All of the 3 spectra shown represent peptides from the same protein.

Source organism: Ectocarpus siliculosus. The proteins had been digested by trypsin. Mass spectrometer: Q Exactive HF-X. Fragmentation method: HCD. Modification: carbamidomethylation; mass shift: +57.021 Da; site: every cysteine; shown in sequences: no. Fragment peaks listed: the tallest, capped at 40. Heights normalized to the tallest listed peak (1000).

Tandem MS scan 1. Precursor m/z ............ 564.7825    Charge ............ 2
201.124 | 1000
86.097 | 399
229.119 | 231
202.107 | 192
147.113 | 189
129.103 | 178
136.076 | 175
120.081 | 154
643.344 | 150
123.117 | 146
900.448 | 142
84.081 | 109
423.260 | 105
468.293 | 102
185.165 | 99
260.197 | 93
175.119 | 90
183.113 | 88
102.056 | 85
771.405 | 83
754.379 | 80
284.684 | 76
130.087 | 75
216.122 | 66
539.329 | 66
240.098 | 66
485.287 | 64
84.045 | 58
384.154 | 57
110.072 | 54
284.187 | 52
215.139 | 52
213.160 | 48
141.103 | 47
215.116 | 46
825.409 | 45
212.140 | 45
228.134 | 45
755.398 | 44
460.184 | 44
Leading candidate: DLEQGYYLK
Assignment confidence: near certain
Lower-ranked matches: none in contention
Annotated peaks: y(1)+ 147.113 | y(2)+ 260.197 | y(3)+ 423.260 | y(5)+ 643.344 | y(6)+ 771.405 | y(7)+ 900.448 | b(2)+ 229.119 | y(1)-H2O+ 129.103 | y(1)-NH3+ 130.087 | y(6)-NH3+ 754.379 | a(2)+ 201.124 | int. GYY 384.154 | imm. E-H2O 84.045 | imm. K-NH3 84.081 | imm. L/I 86.097 | imm. E 102.056 | imm. Y 136.076

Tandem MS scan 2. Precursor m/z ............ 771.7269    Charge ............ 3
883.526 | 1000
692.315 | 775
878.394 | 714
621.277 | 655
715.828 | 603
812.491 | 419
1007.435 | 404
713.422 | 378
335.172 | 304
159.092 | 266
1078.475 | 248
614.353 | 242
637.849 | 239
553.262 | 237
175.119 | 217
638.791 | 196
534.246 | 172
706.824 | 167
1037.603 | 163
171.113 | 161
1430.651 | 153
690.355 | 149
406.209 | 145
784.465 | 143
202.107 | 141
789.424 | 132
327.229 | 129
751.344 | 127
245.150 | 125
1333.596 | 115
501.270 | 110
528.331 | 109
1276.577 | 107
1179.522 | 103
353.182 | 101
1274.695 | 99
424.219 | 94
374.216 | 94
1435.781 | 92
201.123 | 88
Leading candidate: KGDTVIVVAPGPTAEWASCAQR
Assignment confidence: near certain
Lower-ranked matches: none in contention
Annotated peaks: y(1)+ 175.119 | y(3)+ 374.216 | y(4)+ 534.246 | y(5)+ 621.277 | y(6)+ 692.315 | y(7)+ 878.394 | y(8)+ 1007.435 | y(9)+ 1078.475 | y(10)+ 1179.522 | y(11)+ 1276.577 | y(11)++ 638.791 | y(12)+ 1333.596 | y(13)+ 1430.651 | y(13)++ 715.828 | y(14)++ 751.344 | b(5)+ 501.270 | b(6)+ 614.353 | b(7)+ 713.422 | b(8)+ 812.491 | b(9)+ 883.526 | b(11)+ 1037.603 | b(15)+ 1435.781 | y(13)-H2O++ 706.824 | int. VA 171.113 | int. TV 201.123 | int. PGPT 353.182 | int. PGPTA 424.219 | int. PGPTAE 553.262 | imm. W 159.092

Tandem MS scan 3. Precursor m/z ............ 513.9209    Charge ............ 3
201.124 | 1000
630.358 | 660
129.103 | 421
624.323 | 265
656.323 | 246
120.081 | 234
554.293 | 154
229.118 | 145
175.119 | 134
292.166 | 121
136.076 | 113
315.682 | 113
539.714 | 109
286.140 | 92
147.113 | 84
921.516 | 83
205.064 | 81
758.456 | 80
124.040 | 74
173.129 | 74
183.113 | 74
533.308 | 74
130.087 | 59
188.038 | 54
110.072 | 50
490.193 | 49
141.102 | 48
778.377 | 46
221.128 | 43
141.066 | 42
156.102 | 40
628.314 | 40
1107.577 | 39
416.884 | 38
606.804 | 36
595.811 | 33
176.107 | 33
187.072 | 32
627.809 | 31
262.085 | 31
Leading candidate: DLGM[+15.9949]GEYKPGSTIR
Assignment confidence: near certain
Lower-ranked matches: none in contention
Annotated peaks: y(1)+ 175.119 | y(5)+ 533.308 | y(6)+ 630.358 | y(6)++ 315.682 | y(7)+ 758.456 | y(8)+ 921.516 | y(10)+ 1107.577 | y(10)++ 554.293 | y(11)++ 627.809 | y(12)++ 656.323 | b(2)+ 229.118 | b(3)+ 286.140 | b(5)+ 490.193 | y(11)-CH4SO++ 595.811 | y(12)-CH4SO++ 624.323 | a(2)+ 201.124 | int. GE 187.072 | int. GM[+15.9949] 205.064 | int. GM[+15.9949]G 262.085 | int. YK 292.166 | imm. Y 136.076 | y(11)++ iso1 628.314

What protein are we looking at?
Immunophilin (Esi_0355_0021, D7FZ58).

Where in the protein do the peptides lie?
DLGMGEYKPGSTIR (118-131), KGDTVIVVAPGPTAEWASCAQR (191-212), DLEQGYYLK (237-245).

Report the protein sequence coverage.
Residue count: 45 covered of 315 total (14%).